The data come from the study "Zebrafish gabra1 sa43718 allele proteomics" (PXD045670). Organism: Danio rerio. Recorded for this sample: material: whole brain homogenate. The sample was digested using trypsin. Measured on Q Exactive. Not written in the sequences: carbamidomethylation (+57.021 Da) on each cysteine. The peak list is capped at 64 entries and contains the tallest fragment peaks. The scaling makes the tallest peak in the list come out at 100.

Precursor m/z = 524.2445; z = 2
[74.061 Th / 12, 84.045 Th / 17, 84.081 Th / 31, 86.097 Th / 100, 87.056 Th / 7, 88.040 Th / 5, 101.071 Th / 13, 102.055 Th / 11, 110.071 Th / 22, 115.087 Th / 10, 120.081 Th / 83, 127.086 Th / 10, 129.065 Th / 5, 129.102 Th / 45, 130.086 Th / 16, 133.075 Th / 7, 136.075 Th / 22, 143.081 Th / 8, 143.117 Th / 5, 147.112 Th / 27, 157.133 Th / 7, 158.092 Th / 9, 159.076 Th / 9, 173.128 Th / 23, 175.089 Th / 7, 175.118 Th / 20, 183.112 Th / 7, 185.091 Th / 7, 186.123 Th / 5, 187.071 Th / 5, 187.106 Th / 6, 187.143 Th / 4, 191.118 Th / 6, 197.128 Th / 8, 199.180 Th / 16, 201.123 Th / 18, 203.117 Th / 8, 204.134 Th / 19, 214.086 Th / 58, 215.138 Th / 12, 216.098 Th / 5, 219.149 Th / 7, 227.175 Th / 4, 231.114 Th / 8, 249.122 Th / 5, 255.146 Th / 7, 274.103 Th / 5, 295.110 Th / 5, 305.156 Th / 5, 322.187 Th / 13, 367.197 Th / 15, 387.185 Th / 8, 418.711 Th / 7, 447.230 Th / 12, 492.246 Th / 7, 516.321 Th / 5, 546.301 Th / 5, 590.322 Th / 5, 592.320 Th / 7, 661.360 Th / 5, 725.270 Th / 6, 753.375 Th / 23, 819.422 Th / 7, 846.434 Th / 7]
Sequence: FM[+15.9949]GSELYGK
Estimated confidence: 99%
Could also be: none found
Mods: oxidation on M2 | Elemental formula: C47H70N10O15S | Precursor mass error: +0.2 ppm | Share of listed intensity explained: 51% | Bond coverage: 4 of 8 | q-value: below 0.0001 | Protein match: D-3-phosphoglycerate dehydrogenase (phgdh, F1QEY8) | Order taken from the database: F1-M2, G3-L6
What each peak is: 147.112 -> y1, 204.134 -> y2, 367.197 -> y3, 753.375 -> y7, 295.110 -> b2, 129.102 -> y1-H2O, 130.086 -> y1-NH3, 186.123 -> y2-H2O, 187.106 -> y2-NH3, 231.114 -> b2-CH4SO, 492.246 -> precursor-CH4SO++, 274.103 -> internal-GSE, 387.185 -> internal-GSEL, 84.045 -> E-H2O immonium, 84.081 -> K-NH3 immonium, 86.097 -> L/I immonium, 102.055 -> E immonium, 120.081 -> F immonium, 136.075 -> Y immonium